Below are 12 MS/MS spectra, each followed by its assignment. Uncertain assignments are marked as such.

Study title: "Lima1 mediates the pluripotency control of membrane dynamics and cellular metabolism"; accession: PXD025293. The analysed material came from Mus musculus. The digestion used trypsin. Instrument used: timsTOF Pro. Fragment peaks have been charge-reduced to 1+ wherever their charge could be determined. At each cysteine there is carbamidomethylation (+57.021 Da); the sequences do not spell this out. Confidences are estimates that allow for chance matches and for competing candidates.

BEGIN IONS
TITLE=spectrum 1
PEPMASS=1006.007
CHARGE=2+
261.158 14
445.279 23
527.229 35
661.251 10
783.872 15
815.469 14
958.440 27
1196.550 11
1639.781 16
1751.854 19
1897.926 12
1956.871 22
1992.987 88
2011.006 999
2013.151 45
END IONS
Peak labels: 527.229 [y4] | 958.440 [y8] | 1196.550 [y10] | 783.872 [y14++] | 1897.926 [y17] | 261.158 [b2] | 445.279 [b4] | 815.469 [b8] | 2011.006 [parent]
Suggested sequence: LFIAAEGIHTGQFVYCGK
Probability correct: 90%
Monoisotopic mass: 2010.0033 Da

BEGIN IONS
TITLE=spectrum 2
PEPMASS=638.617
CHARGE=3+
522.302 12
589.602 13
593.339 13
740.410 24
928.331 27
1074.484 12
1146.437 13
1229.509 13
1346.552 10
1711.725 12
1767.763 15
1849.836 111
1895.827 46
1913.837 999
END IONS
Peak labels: 522.302 [y4] | 593.339 [y5] | 740.410 [y6] | 928.331 [b8] | 1913.837 [parent]
Suggested sequence: FGVEQDVDM(ox)VFASFIR with a calcium ion in place of two protons (+37.947 Da); the site is not settled
Probability correct: 40%
Also possible: anything else - 60%

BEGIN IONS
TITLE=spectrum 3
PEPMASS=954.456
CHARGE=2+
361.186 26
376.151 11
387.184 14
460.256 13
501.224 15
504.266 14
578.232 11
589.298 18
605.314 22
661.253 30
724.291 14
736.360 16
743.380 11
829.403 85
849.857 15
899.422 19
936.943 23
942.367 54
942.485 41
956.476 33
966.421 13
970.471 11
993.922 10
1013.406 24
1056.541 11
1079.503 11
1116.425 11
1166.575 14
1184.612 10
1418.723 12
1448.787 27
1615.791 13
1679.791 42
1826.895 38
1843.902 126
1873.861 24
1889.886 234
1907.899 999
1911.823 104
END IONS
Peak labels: 504.266 [y4] | 605.314 [y5] | 829.403 [y7] | 942.485 [y8] | 1184.612 [y10] | 1418.723 [y12] | 1679.791 [y14] | 376.151 [b3] | 724.291 [b6] | 966.421 [b8] | 1079.503 [b9] | 387.184 [y3-H2O] | 1615.791 [y14-CH4SO] | 1907.899 [parent]
Suggested sequence: EVM(ox)NSFELLSHTVEEK
Probability correct: 90%
Monoisotopic mass: 1906.8982 Da
Source protein: COP9 signalosome complex subunit 6 (Cops6, O88545)

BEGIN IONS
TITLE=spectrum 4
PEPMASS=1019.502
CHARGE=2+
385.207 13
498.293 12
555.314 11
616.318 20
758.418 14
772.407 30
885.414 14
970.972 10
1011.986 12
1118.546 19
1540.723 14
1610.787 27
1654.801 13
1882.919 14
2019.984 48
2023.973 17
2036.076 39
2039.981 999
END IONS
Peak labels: 616.318 [y5] | 772.407 [y7] | 1118.546 [y10] | 1540.723 [y14] | 385.207 [b4] | 498.293 [b5] | 555.314 [b6]
Suggested sequence: VGIDLGTTYSCVGVFQHGK
Probability correct: 90%
Monoisotopic mass: 2036.9990 Da
Source protein: Heat shock cognate 71 kDa protein (Hspa8, P63017)

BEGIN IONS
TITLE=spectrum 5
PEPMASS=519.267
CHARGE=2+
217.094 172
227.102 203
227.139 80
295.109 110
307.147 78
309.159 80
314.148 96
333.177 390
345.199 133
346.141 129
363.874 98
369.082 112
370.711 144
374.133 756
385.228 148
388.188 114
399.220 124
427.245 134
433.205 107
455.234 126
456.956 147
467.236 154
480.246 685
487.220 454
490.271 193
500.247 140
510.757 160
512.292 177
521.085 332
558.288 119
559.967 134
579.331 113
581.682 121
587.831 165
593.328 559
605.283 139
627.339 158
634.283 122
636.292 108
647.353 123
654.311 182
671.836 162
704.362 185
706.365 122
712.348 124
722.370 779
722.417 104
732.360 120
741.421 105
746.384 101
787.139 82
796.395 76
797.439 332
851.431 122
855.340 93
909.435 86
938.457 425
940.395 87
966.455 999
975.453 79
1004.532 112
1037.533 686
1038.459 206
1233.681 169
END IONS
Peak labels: 333.177 [y3] | 480.246 [y4] | 593.328 [y5] | 722.370 [y6] | 938.457 [y8] | 558.288 [b5] | 704.362 [y6-H2O] | 851.431 [y7-H2O] | 510.757 [parent-NH3++] | 1037.533 [parent] | 346.141 [internal S(-h2o)FE]
Suggested sequence: VS(-h2o)FELFADK
Probability correct: 60%
Also possible: VSFE(-h2o)LFADK - 20%; anything else - 20%
Too few site-determining ions to place the modification firmly.

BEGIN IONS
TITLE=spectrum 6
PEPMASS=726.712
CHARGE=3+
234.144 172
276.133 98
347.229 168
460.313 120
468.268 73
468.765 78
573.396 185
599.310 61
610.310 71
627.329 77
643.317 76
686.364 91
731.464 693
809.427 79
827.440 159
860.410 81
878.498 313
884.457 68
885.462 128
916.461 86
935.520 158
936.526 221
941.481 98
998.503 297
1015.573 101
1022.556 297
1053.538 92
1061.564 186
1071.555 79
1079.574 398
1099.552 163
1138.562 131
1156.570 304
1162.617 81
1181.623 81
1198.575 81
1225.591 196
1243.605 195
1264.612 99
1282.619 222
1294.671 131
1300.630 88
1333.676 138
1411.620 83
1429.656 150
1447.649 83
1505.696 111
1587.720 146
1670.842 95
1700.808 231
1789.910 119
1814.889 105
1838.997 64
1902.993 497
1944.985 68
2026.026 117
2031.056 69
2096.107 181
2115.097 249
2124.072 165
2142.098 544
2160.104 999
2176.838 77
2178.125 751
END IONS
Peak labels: 234.144 [y2] | 347.229 [y3] | 460.313 [y4] | 573.396 [y5] | 731.464 [y7] | 878.498 [y8] | 935.520 [y9] | 468.268 [y9++] | 1022.556 [y10] | 1079.574 [y11] | 1294.671 [y14] | 1789.910 [y19] | 1902.993 [y20] | 2031.056 [y21] | 276.133 [b2] | 627.329 [b5] | 827.440 [b7] | 884.457 [b8] | 941.481 [b9] | 998.503 [b10] | 1099.552 [b11] | 1156.570 [b12] | 1243.605 [b13] | 1300.630 [b14] | 1447.649 [b15] | 916.461 [b19++] | 1944.985 [b20] | 1015.573 [y11-CH4SO] | 1061.564 [y11-H2O] | 1162.617 [y12-H2O] | 1333.676 [y15-H2O] | 1670.842 [y18-H2O] | 1838.997 [y20-CH4SO] | 809.427 [b7-H2O] | 1138.562 [b12-H2O] | 1225.591 [b13-H2O] | 1282.619 [b14-H2O] | 1429.656 [b15-H2O] | 1587.720 [b17-H2O] | 1700.808 [b18-H2O] | 1814.889 [b19-NH3] | 1071.555 [a11] | 2178.125 [parent] | 468.765 [y9++ isotope]
Suggested sequence: FQLTHSLGGGTGSGM(ox)GTLLISK
Probability correct: 99%
Monoisotopic mass: 2177.1151 Da

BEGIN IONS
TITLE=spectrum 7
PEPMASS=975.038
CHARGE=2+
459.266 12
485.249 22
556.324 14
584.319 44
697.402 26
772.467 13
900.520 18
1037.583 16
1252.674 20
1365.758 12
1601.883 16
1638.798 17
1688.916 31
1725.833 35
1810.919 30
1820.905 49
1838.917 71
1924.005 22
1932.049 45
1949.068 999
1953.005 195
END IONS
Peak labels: 459.266 [y4] | 772.467 [y7] | 900.520 [y8] | 1037.583 [y9] | 1252.674 [y11] | 1365.758 [y12] | 1601.883 [y14] | 1688.916 [y15] | 485.249 [b4] | 584.319 [b5] | 697.402 [b6] | 556.324 [a5] | 1949.068 [parent]
Suggested sequence: FLSHVISQHQSLLGNIR
Probability correct: 90%
Monoisotopic mass: 1948.0643 Da
Source protein: ATP synthase F(1) complex subunit alpha, mitochondrial (Atp5f1a, Q03265)

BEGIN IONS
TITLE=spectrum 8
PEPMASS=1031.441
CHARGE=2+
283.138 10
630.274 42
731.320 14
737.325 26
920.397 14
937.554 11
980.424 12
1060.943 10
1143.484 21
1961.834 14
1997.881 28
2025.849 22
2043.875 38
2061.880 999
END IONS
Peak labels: 737.325 [y6] | 980.424 [y8] | 1143.484 [y9] | 630.274 [b5] | 731.320 [b6] | 2061.880 [parent]
Suggested sequence: PCCIVTSTYGWTANM(ox)ER
Probability correct: 90%
Monoisotopic mass: 2060.8754 Da

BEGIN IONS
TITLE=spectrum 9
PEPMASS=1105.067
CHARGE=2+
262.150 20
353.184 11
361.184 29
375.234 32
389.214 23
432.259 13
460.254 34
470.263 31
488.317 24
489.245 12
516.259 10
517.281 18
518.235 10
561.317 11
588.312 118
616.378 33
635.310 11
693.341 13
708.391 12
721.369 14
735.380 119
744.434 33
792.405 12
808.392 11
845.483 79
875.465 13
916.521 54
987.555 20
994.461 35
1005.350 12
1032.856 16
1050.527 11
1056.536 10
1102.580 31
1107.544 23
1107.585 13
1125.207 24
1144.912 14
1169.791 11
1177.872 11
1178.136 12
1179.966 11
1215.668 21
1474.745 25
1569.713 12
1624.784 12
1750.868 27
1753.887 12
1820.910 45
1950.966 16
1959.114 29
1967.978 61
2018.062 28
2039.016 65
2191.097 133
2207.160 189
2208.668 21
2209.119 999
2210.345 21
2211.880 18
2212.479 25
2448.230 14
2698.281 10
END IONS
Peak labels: 262.150 [y2] | 375.234 [y3] | 488.317 [y4] | 616.378 [y5] | 744.434 [y6] | 845.483 [y7] | 916.521 [y8] | 987.555 [y9] | 1102.580 [y10] | 1215.668 [y11] | 1474.745 [y14] | 1820.910 [y17] | 1967.978 [y18] | 2039.016 [y19] | 389.214 [b4] | 460.254 [b5] | 588.312 [b6] | 735.380 [b7] | 792.405 [b8] | 994.461 [b10] | 1107.544 [b11] | 1950.966 [y18-NH3] | 432.259 [a5] | 2209.119 [parent] | 361.184 [internal AAFA]
Suggested sequence: VAAFAQFGSDLDAATQQLLSR
Probability correct: 99%
Monoisotopic mass: 2208.1175 Da
Source protein: ATP synthase F(1) complex subunit alpha, mitochondrial (Atp5f1a, Q03265)

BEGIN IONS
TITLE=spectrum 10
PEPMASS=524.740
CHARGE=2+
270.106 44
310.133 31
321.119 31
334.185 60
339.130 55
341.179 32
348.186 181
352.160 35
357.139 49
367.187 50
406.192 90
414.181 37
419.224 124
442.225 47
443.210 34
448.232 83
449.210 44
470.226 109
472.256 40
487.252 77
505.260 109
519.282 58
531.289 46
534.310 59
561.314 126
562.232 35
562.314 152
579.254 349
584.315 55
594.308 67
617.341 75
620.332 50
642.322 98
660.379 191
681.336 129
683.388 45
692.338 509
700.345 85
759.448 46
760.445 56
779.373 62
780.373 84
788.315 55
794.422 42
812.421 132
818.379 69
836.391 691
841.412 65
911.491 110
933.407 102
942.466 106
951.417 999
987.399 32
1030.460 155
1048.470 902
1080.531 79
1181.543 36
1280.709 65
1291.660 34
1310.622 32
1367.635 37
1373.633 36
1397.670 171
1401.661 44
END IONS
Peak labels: 348.186 [y4] | 419.224 [y5] | 579.254 [y6] | 692.338 [y7] | 779.373 [y8] | 836.391 [y9] | 951.417 [y10] | 270.106 [b3] | 357.139 [b4] | 470.226 [b5] | 788.315 [b8] | 562.232 [y6-NH3] | 818.379 [y9-H2O] | 933.407 [y10-H2O] | 339.130 [b4-H2O] | 1048.470 [parent]
Suggested sequence: PDGSLCASGGK
Probability correct: 99%
Monoisotopic mass: 1047.4655 Da
Source protein: Small ribosomal subunit protein RACK1 (Rack1, P68040)

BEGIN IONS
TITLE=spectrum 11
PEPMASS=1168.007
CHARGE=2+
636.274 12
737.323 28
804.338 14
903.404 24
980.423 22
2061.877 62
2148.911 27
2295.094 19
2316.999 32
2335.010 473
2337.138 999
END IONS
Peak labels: 636.274 [y5] | 737.323 [y6] | 980.423 [y8] | 2061.877 [y17] | 2148.911 [y18] | 804.338 [b7] | 903.404 [b8] | 2335.010 [parent]
Suggested sequence: VSSPCCIVTSTYGWTANM(ox)ER
Probability correct: 90%
Monoisotopic mass: 2334.0079 Da
Source protein: Heat shock protein HSP 90-beta (Hsp90ab1, P11499)

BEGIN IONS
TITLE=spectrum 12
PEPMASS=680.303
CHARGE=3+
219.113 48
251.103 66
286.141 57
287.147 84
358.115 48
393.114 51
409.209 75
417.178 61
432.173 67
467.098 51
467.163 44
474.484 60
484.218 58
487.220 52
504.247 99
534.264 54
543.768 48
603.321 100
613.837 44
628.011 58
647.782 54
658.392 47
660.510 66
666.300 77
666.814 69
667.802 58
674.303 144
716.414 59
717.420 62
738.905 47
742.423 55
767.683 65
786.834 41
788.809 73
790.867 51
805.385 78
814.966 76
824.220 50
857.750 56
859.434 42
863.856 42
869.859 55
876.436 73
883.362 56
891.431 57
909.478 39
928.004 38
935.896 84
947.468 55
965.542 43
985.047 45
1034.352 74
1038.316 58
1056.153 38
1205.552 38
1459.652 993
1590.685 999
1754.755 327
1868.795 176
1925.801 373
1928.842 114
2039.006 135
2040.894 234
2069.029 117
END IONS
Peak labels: 603.321 [y6] | 716.414 [y7] | 876.436 [y8] | 947.468 [y9] | 666.300 [y12++] | 1459.652 [y14] | 1590.685 [y15] | 1868.795 [y17] | 1925.801 [y18] | 286.141 [b3] | 883.362 [b17++] | 534.264 [y10-NH3++] | 786.834 [y15-H2O++] | 674.303 [parent-H2O+++] | 467.163 [internal GDYM]
Suggested sequence: LGDYMGASCHACIGGTNVR
Probability correct: 99%
Monoisotopic mass: 2037.8819 Da
Source protein: Eukaryotic initiation factor 4A-I (Eif4a1, P60843)